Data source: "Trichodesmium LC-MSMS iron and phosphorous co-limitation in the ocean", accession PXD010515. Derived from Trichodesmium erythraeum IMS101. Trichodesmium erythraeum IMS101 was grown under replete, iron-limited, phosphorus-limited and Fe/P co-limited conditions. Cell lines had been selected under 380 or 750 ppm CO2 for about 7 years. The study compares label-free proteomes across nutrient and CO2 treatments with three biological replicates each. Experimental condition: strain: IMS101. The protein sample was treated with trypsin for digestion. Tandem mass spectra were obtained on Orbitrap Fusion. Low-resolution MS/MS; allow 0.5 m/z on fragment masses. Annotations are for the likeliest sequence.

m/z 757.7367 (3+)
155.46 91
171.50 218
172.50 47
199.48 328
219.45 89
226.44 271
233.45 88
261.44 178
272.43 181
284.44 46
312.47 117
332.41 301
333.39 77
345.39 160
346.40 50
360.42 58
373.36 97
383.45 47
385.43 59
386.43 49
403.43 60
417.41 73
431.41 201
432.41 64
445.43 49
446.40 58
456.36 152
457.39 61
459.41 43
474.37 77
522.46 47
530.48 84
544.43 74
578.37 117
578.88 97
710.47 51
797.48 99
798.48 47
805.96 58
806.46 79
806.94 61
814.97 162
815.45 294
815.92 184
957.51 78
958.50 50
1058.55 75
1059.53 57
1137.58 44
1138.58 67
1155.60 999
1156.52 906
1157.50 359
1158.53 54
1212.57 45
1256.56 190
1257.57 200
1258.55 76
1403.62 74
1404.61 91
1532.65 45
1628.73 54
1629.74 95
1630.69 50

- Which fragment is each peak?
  {"y10": 1155.60, "y10 isotope": 1156.52, "b2": 199.48, "a4": 431.41, "y11": 1256.56, "b16-H2O++": 815.92, "y2": 272.43, "y15++": 814.97, "b3 or y5++": 312.47, "y10++": 578.37, "y7 or b8": 797.48, "b5": 530.48, "y8": 957.51, "y9": 1058.55, "y12": 1403.62, "y10-NH3": 1138.58, "y3": 385.43, "y15-H2O++": 805.96, "y9 isotope": 1059.53, "y15": 1628.73, "y6": 710.47, "y8 isotope": 958.50, "y4": 522.46, "y10-H2O": 1137.58, "b4": 459.41}

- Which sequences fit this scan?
  * VVLFALPGAFTPTC(cam)SSTHLPR (very strong)

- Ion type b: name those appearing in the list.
  b2, b4 and b5.

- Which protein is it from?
  Glutathione-dependent peroxiredoxin (Tery_0162, Q11A18), residues 42 to 62.

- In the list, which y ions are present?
  y2, y3, y4, y6, y8, y9, y10, y11, y12 and y15.

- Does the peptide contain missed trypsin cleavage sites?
  The peptide contains none.